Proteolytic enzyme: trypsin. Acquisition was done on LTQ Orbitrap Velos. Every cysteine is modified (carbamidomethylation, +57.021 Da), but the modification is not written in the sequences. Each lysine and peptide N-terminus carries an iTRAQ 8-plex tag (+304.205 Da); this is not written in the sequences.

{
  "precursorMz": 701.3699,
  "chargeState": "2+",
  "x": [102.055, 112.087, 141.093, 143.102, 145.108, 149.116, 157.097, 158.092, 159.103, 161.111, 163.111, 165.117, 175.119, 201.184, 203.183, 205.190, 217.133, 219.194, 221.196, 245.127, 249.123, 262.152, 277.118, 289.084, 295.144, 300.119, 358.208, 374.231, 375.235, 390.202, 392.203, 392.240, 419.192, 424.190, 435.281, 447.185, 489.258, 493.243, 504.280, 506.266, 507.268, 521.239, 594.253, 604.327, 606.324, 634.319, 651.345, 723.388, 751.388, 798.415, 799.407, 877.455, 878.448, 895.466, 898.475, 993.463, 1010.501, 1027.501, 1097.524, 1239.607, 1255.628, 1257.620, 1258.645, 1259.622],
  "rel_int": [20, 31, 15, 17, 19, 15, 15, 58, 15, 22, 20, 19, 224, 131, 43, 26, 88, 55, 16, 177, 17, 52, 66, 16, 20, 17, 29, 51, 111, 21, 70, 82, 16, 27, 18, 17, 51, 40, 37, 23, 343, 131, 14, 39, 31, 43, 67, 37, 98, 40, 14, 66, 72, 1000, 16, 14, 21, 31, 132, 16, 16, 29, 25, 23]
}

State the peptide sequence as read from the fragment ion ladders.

With a charge of 2+, the precursor at m/z 701.3699 amounts to 1400.725 Da as a neutral molecule.

y-ion series, C-terminus onward, starting at 19.018 (water plus a proton):
y1 175.119: +156.101 = R
y2 262.152: +87.033 = S
y3 375.235: +113.083 = L/I
y4 504.280: +129.045 = E
y5 651.345: +147.065 = F
y6 798.415: +147.070 = F
y7 895.466: +97.051 = P
y8 1010.501: +115.035 = D
Subtracting the last y ion from MH+: 391.23 = S with the terminal +304.21

For the b series, read from the N-terminus and start from a proton (1.007):
b1 392.240: +391.233 = S with the terminal +304.21
b2 507.268: +115.028 = D
b3 604.327: +97.059 = P
b4 751.388: +147.061 = F
b5 898.475: +147.087 = F
b6 1027.501: +129.026 = E
What remains between the final b ion and the whole peptide (MH+, less water)? 356.22 = a gap of unknown composition

The peptide in the match is SDPFFELSR, at 1400.724 Da by calculation. These steps cannot tell L from I.

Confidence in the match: 0.99
What each peak is: 102.055 imm E, 112.087 imm R-NH3, 158.092 y1-NH3, 175.119 y1, 245.127 y2-NH3, 249.123 internal FE-CO, 262.152 y2, 277.118 internal FE, 295.144 internal FF, 358.208 y3-NH3, 375.235 y3, 390.202 internal FEL, 392.240 b1, 424.190 internal FFE, 489.258 b2-H2O, 504.280 y4, 507.268 b2, 521.239 internal PFFE, 604.327 b3, 634.319 y5-NH3, 651.345 y5, 751.388 b4, 798.415 y6, 877.455 y7-H2O, 878.448 y7-NH3, 895.466 y7, 898.475 b5, 993.463 y8-NH3, 1010.501 y8, 1027.501 b6